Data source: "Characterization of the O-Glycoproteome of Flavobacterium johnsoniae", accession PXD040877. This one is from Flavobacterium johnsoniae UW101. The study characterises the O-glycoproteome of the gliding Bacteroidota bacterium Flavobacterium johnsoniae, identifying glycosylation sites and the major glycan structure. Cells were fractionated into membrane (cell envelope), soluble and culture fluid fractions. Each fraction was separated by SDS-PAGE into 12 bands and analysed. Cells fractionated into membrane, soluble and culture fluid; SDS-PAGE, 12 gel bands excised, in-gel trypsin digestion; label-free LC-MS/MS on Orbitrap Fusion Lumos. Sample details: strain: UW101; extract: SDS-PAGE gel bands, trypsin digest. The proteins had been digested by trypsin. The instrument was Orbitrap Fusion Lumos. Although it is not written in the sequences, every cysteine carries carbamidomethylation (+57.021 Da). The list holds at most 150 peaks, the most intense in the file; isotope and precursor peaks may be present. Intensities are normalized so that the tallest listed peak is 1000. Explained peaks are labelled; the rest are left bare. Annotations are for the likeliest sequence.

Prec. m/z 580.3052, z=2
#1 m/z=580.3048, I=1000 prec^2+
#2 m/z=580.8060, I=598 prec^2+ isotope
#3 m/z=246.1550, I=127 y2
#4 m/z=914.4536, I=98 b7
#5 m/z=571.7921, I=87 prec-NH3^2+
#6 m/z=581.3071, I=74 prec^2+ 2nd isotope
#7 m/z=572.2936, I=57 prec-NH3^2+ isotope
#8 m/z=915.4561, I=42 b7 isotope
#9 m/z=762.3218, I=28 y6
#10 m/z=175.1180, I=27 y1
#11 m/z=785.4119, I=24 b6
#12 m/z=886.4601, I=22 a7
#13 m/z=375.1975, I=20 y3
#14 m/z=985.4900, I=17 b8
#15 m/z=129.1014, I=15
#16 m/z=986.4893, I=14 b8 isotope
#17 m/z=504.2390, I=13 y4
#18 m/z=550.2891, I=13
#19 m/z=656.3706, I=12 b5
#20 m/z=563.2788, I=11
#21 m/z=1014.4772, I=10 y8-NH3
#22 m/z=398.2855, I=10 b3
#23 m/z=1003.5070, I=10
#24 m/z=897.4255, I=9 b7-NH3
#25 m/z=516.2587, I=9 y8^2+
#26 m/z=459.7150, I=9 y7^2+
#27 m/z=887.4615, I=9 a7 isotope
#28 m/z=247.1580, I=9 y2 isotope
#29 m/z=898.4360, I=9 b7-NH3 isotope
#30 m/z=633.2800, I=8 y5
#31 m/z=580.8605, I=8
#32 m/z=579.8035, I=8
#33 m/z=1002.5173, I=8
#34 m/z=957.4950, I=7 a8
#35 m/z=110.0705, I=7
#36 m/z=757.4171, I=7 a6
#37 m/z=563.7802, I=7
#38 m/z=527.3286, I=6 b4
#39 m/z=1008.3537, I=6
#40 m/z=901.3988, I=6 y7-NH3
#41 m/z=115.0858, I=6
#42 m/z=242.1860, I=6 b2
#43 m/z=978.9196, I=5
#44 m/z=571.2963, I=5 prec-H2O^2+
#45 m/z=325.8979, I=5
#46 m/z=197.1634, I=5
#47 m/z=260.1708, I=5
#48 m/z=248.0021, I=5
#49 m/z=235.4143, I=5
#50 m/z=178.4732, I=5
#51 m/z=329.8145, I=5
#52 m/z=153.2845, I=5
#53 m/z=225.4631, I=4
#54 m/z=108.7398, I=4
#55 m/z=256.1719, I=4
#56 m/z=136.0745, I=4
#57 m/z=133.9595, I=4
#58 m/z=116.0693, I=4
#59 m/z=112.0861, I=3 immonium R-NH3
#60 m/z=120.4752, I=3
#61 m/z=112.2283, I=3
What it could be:
1) KLREEEEAR	high
PTMs: none
Monoisotopic mass: 1158.5993 Da
Error: -3.0 ppm
Share of listed intensity explained: 93%
Cleavages seen: 8 of 8
Protein: SprD (sprD, A1E5U4)
Neutral mass: 1158.596 Da
Order not shown by the fragments: none